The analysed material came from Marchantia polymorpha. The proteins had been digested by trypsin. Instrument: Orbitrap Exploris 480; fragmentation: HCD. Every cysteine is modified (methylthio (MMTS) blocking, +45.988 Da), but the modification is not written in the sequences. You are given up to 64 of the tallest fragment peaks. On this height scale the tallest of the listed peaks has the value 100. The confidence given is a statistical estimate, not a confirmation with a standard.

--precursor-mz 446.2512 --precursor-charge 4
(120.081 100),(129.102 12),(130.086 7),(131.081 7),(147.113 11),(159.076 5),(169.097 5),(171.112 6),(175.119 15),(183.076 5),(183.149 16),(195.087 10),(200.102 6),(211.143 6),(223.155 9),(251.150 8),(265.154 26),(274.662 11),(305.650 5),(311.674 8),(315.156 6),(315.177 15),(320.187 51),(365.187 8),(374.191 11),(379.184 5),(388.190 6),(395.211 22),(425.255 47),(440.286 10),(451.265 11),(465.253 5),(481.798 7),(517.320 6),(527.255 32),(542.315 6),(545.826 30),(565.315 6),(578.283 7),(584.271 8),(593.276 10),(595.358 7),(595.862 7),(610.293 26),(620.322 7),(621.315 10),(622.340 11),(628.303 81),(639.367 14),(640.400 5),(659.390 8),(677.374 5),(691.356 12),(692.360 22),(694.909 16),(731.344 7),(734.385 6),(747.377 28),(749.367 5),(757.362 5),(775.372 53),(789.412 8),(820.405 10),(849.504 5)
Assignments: 175.119 (y1) | 542.315 (y4) | 639.367 (y5) | 320.187 (y5^2) | 849.504 (y7) | 425.255 (y7^2) | 481.798 (y8^2) | 517.320 (y9^2) | 545.826 (y10^2) | 595.358 (y11^2) | 659.390 (y12^2) | 694.909 (y13^2) | 200.102 (b2) | 593.276 (b6) | 749.367 (b8) | 820.405 (b9) | 622.340 (y5-NH3) | 311.674 (y5-NH3^2) | 183.076 (b2-NH3) | 465.253 (int PPNR) | 595.862 (y11^2 iso1)
Sequences that fit:
1. AQGHAQVGALPLPPNRR 0.99
Monoisotopic mass: 1780.9809 Da; Error: -2.9 ppm; Matched intensity: 30%; Backbone bonds with an ion: 11 of 16; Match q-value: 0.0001; Protein match: non-specific serine/threonine protein kinase (AXG93_4170s1090, A0A176VL24); Organism: Marchantia polymorpha; Precursor neutral mass: 1780.976 Da; Order taken from the database: A1-Q2, G3-H4, P11-L12, P14-R16